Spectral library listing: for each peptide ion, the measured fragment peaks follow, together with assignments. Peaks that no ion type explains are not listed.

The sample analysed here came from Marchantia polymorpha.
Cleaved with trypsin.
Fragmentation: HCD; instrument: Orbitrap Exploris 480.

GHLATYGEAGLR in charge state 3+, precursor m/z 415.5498
136.075 100 imm. Y
143.117 8 GL-CO internal
158.092 7 y1-NH3
159.076 7 GE-CO internal
171.112 7 GL internal
175.119 28 y1
187.071 15 GE internal
195.087 24 b2
288.203 6 y2
308.171 19 b3
345.224 30 y3
379.208 10 b4
462.245 14 b5-H2O
480.256 12 b5
545.303 10 y5
602.324 24 y6
700.339 7 b7
Assignment confidence: 99%